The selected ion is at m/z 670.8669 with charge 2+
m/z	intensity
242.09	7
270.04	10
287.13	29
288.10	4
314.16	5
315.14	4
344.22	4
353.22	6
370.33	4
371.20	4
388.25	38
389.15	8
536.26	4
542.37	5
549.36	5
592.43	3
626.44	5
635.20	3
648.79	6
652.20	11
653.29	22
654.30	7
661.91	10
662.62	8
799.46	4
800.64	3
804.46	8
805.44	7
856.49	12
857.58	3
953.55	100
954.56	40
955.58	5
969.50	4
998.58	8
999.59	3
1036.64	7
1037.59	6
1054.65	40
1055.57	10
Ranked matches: {"[Carbamidomethyl]-TKTPGPGAQSALR": 0.35}
Observed mass: 1339.719 Da
Assigned peaks:
242.09	7	?
270.04	10	b2-NH3
287.13	29	b2
288.10	4	?
314.16	5	?
315.14	4	?
344.22	4	?
353.22	6	?
370.33	4	b3-H2O
371.20	4	?
388.25	38	b3
389.15	8	b3 isotope
536.26	4	?
542.37	5	b5
549.36	5	?
592.43	3	?
626.44	5	?
635.20	3	?
648.79	6	?
652.20	11	?
653.29	22	?
654.30	7	?
661.91	10	precursor-H2O 2+
662.62	8	?
799.46	4	y8
800.64	3	?
804.46	8	?
805.44	7	?
856.49	12	y9
857.58	3	y9 isotope
953.55	100	y10
954.56	40	y10 isotope
955.58	5	?
969.50	4	?
998.58	8	?
999.59	3	?
1036.64	7	?
1037.59	6	?
1054.65	40	y11
1055.57	10	y11 isotope

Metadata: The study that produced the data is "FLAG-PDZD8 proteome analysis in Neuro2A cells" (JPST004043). The specimen is from Mus musculus. The sample: strain: Neuro2A; material: anti-FLAG immunoprecipitate from whole cell extract; extract: anti-FLAG affinity purification, SDS-PAGE. Digestion was done with trypsin. The measurements were made on LTQ Orbitrap. Low-resolution MS/MS; allow 0.5 m/z on fragment masses.